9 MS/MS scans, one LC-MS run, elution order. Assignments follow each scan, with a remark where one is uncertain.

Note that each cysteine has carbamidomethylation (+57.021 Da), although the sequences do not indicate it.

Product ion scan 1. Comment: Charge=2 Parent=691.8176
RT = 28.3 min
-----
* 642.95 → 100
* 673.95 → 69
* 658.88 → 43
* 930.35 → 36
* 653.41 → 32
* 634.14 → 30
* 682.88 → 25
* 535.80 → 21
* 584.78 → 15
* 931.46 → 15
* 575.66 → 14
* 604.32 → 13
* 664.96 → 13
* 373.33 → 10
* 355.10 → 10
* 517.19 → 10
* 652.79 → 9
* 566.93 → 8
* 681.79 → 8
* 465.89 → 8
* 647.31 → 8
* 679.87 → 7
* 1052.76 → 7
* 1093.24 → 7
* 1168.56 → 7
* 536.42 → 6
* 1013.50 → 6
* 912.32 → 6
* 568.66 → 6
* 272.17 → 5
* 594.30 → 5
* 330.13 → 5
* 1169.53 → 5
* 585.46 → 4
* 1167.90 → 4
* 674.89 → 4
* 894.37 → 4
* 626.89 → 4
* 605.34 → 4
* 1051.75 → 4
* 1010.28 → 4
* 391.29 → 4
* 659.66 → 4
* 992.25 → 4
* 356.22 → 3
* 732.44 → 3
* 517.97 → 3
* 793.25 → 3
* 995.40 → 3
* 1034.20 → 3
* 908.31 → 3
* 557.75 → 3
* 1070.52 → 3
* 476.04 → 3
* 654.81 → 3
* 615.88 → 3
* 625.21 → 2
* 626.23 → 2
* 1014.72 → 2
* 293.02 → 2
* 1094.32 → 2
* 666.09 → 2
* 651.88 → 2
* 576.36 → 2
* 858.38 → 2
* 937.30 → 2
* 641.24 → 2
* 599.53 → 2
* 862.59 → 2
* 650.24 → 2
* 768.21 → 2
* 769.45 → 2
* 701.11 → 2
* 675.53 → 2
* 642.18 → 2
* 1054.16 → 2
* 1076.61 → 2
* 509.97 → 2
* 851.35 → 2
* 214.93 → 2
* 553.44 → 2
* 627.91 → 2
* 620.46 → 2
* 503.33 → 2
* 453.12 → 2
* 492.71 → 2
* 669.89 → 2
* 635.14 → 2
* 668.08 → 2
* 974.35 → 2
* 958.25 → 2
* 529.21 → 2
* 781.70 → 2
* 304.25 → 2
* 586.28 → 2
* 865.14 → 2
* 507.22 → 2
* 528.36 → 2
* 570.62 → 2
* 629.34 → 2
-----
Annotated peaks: 373.33 = y3 +TPR | 517.19 = y5 +GS | 604.32 = y6 +S | 732.44 = y7 +Q | 930.35 = y9 +PT | 1168.56 = y11 +GT(+79.97) | 584.78 = y11 2+ | 1070.52 = y11-H3PO4 | 535.80 = y11-H3PO4 2+ | 355.10 = b4-H3PO4 or y3-H2O | 642.95 = precursor-H3PO4 2+ | 682.88 = precursor-H2O 2+ | 605.34 = y6 isotope | 931.46 = y9 isotope | 1169.53 = y11 isotope
ID: TLGT(+79.97)PTQSGSTPR (99%)
Calculated mass: 1381.6239 Da | Explained intensity: 38% | Order taken from the database: T1-L2, G3-T4, P5-T6, G9-S10, T11-R13

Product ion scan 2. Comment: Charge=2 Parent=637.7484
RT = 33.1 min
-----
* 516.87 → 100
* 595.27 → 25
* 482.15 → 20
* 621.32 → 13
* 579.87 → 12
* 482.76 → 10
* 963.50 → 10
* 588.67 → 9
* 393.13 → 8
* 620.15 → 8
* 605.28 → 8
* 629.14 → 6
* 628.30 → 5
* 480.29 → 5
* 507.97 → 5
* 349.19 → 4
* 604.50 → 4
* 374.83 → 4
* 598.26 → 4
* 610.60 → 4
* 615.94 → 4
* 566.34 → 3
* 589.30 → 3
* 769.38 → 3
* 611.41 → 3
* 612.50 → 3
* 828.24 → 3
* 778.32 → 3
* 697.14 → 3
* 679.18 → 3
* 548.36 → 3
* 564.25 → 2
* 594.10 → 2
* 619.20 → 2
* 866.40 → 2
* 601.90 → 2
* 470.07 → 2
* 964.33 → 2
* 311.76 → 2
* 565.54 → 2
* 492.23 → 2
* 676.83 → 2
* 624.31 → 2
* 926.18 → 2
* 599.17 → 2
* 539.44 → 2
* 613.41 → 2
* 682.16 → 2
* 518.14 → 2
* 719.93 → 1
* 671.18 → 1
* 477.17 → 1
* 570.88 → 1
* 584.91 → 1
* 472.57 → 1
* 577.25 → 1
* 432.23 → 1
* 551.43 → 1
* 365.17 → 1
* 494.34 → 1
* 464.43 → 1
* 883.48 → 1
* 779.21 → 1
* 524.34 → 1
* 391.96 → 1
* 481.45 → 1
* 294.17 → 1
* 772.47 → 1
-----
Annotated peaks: 349.19 = y3 +SSR | 480.29 = y4 +M | 769.38 = y7 +SAM | 866.40 = y8 +P | 963.50 = y9 +P | 482.15 = y9 2+ | 516.87 = y10-H3PO4 2+ | 566.34 = b7-H3PO4 | 828.24 = b9-H3PO4 | 588.67 = precursor-H3PO4 2+ | 481.45 = y4 isotope | 964.33 = y9 isotope
ID: GSS(+79.97)PPSAMMSSR (95%)
Calculated mass: 1273.4832 Da | Explained intensity: 46% | Order taken from the database: G1-S3, S6-M8, S10-R12

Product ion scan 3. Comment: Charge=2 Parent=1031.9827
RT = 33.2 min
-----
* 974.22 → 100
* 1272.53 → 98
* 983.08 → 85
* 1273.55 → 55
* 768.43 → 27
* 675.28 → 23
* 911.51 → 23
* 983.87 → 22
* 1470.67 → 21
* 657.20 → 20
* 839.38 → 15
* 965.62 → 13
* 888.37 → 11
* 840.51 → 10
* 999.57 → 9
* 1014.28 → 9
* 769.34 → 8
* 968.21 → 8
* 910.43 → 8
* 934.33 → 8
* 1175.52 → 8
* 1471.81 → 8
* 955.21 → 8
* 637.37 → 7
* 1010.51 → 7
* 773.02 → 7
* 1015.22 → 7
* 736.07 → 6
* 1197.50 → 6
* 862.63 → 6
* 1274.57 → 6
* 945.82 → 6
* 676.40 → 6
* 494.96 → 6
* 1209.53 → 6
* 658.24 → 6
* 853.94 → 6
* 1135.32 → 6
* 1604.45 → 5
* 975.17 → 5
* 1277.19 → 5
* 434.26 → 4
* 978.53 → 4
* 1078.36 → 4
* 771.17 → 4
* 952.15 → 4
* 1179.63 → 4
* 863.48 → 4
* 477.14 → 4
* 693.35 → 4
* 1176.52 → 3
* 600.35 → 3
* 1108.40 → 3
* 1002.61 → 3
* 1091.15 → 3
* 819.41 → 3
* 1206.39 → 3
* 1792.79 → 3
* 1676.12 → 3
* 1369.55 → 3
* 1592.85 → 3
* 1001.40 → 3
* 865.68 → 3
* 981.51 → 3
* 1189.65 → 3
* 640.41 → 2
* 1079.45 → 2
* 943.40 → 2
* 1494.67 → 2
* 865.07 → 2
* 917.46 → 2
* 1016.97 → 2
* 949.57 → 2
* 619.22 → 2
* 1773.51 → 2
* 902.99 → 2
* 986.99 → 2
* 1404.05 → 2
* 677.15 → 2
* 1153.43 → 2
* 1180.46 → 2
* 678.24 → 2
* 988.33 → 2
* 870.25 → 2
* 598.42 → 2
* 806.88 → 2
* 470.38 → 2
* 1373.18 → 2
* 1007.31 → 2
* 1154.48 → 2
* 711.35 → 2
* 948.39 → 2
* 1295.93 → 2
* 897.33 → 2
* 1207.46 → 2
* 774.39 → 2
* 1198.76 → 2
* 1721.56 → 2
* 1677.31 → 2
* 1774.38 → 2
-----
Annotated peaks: 600.35 = y5 | 768.43 = y7 +PA | 839.38 = y8 +A | 910.43 = y9 +A | 981.51 = y10 +A | 1175.52 = y12 +PP | 1272.53 = y13 +P | 1470.67 = y15 +PT | 819.41 = y16 2+ +S(+79.97) | 911.51 = y18 2+ +PS | 888.37 = b9 | 1153.43 = b12 +PPA | 693.35 = b8-H3PO4 | 870.25 = b9-H2O | 1206.39 = b13-H2O | 1197.50 = b14-H3PO4 | 1494.67 = b17-H3PO4 | 983.08 = precursor-H3PO4 2+ | 769.34 = y7 isotope | 840.51 = y8 isotope | 1176.52 = y12 isotope | 1273.55 = y13 isotope | 1471.81 = y15 isotope
ID: GPSPSS(+79.97)PTPPPAAAPAEQAPR (90%)
Calculated mass: 2061.9521 Da | Explained intensity: 48% | Order taken from the database: G1-S3, P4-S5, P7-T8, P15-A16, E17-R21

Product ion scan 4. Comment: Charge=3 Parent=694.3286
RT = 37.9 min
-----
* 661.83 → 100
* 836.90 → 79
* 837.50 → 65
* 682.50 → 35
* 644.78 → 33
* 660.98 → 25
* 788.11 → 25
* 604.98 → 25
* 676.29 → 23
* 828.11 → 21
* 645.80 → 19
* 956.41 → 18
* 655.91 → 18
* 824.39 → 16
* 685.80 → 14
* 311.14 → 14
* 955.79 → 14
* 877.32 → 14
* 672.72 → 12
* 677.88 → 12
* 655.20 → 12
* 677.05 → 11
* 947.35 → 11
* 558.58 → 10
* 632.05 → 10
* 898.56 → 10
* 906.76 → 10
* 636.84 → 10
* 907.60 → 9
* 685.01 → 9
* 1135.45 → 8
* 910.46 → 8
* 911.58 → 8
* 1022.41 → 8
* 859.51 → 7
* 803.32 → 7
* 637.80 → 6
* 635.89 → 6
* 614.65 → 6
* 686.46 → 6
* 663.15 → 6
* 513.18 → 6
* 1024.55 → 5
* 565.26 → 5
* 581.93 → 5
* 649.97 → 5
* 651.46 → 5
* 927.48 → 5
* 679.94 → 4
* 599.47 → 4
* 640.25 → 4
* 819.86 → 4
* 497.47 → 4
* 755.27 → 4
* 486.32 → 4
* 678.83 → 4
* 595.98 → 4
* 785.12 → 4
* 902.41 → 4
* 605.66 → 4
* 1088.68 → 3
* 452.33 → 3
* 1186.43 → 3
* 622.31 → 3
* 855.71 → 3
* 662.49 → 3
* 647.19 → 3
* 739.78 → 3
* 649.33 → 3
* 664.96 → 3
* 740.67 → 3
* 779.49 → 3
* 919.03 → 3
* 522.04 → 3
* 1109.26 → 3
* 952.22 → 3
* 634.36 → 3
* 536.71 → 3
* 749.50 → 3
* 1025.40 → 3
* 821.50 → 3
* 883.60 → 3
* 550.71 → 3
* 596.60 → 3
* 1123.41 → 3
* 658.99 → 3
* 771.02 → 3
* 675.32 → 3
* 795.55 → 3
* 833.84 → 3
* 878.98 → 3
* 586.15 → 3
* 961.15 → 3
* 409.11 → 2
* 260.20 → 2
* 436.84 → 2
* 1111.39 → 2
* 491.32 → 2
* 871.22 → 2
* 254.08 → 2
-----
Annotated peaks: 260.20 = y2 +IK | 486.32 = y4 +PE | 824.39 = y7 +NGS(+79.97) | 682.50 = y12 2+ | 836.90 = y15 2+ +PPN | 558.58 = y15 3+ | 956.41 = y17 2+ +GT(+79.97) | 409.11 = b4 | 828.11 = y15-H2O 2+ | 311.14 = b4-H3PO4 | 821.50 = b9-H3PO4 | 749.50 = b15-H3PO4 2+ | 788.11 = y15-H3PO4 2+ or y14 2+ | 661.83 = precursor-H3PO4 3+
ID: GIGT(+79.97)PPNTTPIKNGS(+79.97)PEIK (98%)
Calculated mass: 2079.9643 Da | Explained intensity: 35% | Order taken from the database: G1-I2, G3-T4, P5-N7, T8-K12, N13-S15, P16-E17, I18-K19

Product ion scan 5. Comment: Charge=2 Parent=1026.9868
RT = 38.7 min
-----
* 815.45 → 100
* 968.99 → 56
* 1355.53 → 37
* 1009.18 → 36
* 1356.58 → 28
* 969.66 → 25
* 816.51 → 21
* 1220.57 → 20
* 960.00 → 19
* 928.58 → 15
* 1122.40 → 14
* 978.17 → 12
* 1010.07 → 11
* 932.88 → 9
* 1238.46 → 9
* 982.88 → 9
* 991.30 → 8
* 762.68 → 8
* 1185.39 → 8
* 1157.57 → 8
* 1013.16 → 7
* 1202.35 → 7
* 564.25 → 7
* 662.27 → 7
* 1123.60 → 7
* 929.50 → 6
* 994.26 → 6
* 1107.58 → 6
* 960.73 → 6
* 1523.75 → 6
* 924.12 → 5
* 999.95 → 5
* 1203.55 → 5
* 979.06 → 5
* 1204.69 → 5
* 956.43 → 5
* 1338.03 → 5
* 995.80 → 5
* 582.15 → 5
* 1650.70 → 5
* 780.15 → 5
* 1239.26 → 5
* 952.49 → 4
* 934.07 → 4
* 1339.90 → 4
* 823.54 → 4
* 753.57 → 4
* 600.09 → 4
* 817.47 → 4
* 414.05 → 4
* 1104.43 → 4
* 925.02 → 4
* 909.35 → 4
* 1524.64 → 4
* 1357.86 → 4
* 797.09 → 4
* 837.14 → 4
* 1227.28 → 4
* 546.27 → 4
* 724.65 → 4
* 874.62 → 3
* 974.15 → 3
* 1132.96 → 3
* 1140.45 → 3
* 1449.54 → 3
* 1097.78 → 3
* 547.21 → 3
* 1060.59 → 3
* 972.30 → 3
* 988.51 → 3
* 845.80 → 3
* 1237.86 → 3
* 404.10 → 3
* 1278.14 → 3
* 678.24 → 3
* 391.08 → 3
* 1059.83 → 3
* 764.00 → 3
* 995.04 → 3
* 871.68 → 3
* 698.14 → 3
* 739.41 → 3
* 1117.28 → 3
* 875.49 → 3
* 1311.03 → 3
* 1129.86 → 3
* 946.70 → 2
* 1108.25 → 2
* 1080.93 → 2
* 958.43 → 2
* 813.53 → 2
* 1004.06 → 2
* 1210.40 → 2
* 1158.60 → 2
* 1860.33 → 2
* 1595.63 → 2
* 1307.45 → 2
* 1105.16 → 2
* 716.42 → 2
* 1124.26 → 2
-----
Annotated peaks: 404.10 = y3 +TQR | 815.45 = y7 | 928.58 = y8 +L | 1157.57 = y10 +QT | 1355.53 = y12 +PT | 1523.75 = y14 +PA | 932.88 = y17 2+ +SSS(+79.97) | 698.14 = b7 | 1238.46 = b12 | 1449.54 = b14 +PN | 600.09 = b7-H3PO4 | 1140.45 = b12-H3PO4 | 1220.57 = b12-H2O | 978.17 = precursor-H3PO4 2+ | 816.51 = y7 isotope | 929.50 = y8 isotope | 1158.60 = y10 isotope | 1239.26 = b12 isotope | 1356.58 = y12 isotope | 1524.64 = y14 isotope
ID: STSSS(+79.97)PAPTQTLPNSITQR (80%) / STS(+79.97)SSPAPTQTLPNSITQR (5%) / STSS(+79.97)SPAPTQTLPNSITQR (5%)
Too few site-determining ions to place the modification firmly.

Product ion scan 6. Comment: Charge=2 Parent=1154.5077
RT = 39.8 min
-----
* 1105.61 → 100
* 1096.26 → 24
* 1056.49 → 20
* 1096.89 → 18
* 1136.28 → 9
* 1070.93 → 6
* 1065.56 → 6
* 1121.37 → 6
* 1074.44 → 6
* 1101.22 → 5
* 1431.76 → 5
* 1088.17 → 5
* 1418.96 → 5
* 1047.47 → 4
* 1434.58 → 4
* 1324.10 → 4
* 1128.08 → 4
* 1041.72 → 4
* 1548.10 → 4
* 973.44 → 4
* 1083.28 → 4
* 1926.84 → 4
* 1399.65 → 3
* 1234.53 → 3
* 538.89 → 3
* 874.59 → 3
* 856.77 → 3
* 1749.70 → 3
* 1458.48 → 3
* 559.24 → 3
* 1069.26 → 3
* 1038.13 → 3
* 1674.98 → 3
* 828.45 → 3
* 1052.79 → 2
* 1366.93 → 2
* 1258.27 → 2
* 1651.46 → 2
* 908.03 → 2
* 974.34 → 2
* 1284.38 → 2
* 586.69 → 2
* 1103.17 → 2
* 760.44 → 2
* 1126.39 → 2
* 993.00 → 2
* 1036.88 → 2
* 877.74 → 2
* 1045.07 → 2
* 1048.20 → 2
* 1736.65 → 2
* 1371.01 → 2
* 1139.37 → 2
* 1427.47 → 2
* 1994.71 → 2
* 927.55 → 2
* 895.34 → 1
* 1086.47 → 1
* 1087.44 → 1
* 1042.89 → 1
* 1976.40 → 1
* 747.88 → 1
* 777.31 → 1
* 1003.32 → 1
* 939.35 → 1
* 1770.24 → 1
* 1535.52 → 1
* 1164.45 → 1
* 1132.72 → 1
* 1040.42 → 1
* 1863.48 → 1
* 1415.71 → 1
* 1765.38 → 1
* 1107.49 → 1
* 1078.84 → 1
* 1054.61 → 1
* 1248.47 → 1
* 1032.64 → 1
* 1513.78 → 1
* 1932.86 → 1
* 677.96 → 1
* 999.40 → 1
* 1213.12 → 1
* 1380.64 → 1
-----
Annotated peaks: 760.44 = y7 | 973.44 = y9 +VN | 1074.44 = y10 +T | 1070.93 = y19 2+ | 1121.37 = b9 | 1234.53 = b10 +L | 1434.58 = b12 +TV | 1749.70 = b15 +NSN | 1056.49 = y10-H2O | 895.34 = b8-H3PO4 | 1136.28 = b10-H3PO4 | 1105.61 = precursor-H3PO4 2+ | 974.34 = y9 isotope
ID: S(+79.97)KS(+79.97)NSLSEQLTVNSNPDTVK (30%) / S(+79.97)KSNS(+79.97)LSEQLTVNSNPDTVK (25%) / S(+79.97)KSNSLS(+79.97)EQLTVNSNPDTVK (20%) / SKS(+79.97)NS(+79.97)LSEQLTVNSNPDTVK (10%) / another sequence or form (15%)
Too few site-determining ions to place the modification firmly.

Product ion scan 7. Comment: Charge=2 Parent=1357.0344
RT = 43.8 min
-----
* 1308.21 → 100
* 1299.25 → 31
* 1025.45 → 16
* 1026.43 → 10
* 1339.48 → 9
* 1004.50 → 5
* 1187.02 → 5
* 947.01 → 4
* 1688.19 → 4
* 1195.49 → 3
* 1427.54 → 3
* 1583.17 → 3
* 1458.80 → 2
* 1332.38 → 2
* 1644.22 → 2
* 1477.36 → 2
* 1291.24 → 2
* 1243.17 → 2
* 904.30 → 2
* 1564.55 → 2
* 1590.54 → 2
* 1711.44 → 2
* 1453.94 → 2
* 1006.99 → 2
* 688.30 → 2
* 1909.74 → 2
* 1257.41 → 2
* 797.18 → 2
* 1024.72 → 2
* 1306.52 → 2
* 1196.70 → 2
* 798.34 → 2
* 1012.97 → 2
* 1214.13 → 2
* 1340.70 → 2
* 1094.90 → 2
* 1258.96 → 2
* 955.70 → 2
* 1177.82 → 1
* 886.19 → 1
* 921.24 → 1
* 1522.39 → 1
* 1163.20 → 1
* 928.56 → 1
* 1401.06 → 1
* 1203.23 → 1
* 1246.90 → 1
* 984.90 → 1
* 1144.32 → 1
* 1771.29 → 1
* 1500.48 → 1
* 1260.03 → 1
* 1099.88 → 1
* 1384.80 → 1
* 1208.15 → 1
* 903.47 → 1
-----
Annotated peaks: 1025.45 = y8 | 1195.49 = y10 +GL | 1004.50 = y16 2+ | 1187.02 = y19 2+ +SYD | 1564.55 = y13-H2O | 1909.74 = y16-H3PO4 | 904.30 = b9-H3PO4 | 1243.17 = b11-NH3 | 1291.24 = b12-H3PO4 | 1477.36 = b14-H3PO4 | 1590.54 = b15-H3PO4 | 1308.21 = precursor-H3PO4 2+ | 1026.43 = y8 isotope
ID: (-17.03)-QASASYDS(+79.97)EEEEEGLPMSYDEKR (98%)
Calculated mass: 2712.0422 Da | Explained intensity: 58% | Order taken from the database: Q1-A4, S5-D7, S8-E13, G14-L15, P16-R23

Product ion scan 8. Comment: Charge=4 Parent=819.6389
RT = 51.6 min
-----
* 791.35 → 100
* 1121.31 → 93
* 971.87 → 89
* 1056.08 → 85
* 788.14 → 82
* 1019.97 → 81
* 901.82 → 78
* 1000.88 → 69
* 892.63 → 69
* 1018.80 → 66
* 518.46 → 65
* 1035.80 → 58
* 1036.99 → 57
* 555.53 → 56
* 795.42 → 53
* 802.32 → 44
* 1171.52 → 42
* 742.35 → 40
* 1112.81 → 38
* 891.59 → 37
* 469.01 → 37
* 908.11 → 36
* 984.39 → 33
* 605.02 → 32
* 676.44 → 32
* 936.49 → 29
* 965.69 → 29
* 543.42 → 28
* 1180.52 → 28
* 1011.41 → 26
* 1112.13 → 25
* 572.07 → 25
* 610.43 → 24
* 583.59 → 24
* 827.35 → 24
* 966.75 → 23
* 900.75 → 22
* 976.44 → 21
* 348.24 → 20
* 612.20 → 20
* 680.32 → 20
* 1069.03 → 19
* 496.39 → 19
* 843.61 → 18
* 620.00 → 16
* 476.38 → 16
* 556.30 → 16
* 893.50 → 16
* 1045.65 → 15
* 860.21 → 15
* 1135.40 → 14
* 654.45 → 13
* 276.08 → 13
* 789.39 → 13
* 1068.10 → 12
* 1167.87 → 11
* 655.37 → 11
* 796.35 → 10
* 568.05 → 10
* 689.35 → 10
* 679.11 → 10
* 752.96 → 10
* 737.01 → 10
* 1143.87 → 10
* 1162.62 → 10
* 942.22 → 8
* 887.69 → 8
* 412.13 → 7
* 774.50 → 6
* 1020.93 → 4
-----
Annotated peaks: 276.08 = y2 +TR | 476.38 = y4 +EA | 676.44 = y6 +AE | 789.39 = y7 +L | 1045.65 = y9 +QQ | 572.07 = y10 2+ +P | 1019.97 = y18 2+ | 1121.31 = y20 2+ +MA | 908.11 = y25 3+ | 555.53 = b6 | 936.49 = b10 | 1035.80 = b11 +V | 1180.52 = b23 2+ | 1018.80 = b21-H3PO4 2+ | 984.39 = b20 2+ or y17 2+ | 795.42 = precursor-H3PO4 4+
ID: APTTALPQGVVMAAS(+79.97)PGSLHS(+79.97)PQQLAEEATR (55%) / APTTALPQGVVMAASPGS(+79.97)LHS(+79.97)PQQLAEEATR (25%) / APTTALPQGVVMAAS(+79.97)PGS(+79.97)LHSPQQLAEEATR (10%)
Too few site-determining ions to place the modification firmly.

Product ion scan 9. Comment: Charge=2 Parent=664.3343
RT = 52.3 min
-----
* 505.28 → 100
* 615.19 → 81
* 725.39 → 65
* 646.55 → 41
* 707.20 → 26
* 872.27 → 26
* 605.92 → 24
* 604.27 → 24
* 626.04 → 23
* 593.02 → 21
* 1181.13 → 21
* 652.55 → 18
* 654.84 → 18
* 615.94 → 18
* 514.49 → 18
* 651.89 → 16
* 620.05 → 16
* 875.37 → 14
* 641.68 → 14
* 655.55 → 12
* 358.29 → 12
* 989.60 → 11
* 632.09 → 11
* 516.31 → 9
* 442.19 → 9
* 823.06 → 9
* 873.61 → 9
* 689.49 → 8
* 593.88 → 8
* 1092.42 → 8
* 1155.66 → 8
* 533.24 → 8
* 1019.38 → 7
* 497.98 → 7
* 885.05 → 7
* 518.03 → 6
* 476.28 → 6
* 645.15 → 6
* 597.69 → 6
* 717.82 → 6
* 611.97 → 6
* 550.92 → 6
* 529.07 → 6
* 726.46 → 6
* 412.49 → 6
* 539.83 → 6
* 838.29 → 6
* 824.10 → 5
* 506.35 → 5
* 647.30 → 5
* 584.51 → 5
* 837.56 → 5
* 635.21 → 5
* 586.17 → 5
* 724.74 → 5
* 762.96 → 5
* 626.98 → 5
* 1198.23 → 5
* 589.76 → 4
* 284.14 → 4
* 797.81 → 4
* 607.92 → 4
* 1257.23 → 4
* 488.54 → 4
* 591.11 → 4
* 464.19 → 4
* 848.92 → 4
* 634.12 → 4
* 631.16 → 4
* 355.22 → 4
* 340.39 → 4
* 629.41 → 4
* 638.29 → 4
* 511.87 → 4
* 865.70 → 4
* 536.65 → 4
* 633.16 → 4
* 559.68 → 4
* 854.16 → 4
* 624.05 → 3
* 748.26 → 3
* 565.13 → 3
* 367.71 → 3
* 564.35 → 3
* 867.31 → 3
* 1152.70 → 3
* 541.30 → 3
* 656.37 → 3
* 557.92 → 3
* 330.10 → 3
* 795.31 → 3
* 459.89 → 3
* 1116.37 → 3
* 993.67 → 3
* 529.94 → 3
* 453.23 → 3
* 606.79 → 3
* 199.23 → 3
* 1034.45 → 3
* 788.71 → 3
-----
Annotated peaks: 358.29 = y3 +PNK | 505.28 = y4 +F | 604.27 = y5 +V | 875.37 = y8 +SAL | 1155.66 = y10 +S(+79.97)L | 453.23 = b4 | 355.22 = b4-H3PO4 | 442.19 = b5-H3PO4 | 593.02 = b6-H2O | 725.39 = b8-H3PO4 | 872.27 = b9-H3PO4 | 615.19 = precursor-H3PO4 2+ | 655.55 = precursor-H2O 2+ | 506.35 = y4 isotope | 593.88 = b6-H2O isotope | 726.46 = b8-H3PO4 isotope
ID: TAS(+79.97)LSALVFPNK (75%) / T(+79.97)ASLSALVFPNK (20%)
Too few site-determining ions to place the modification firmly.

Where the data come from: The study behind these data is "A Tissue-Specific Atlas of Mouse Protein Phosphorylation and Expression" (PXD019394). Sample origin: Mus musculus. Part of a tissue atlas of mouse protein expression and phosphorylation across nine tissues. These runs hold brain protein expression profiled by GeLC-MS, with 12 gel slices, and testis phosphoproteome profiled by SCX fractionation and IMAC enrichment, with 12 fractions each injected twice. The sample: run type: fraction series; material: testis; extract: phosphopeptides, SCX-IMAC enrichment; fraction: 4. Protein cleavage by trypsin. Instrument used: LTQ Orbitrap. Fragmentation used: CID. Fragment tolerance: 0.5 m/z.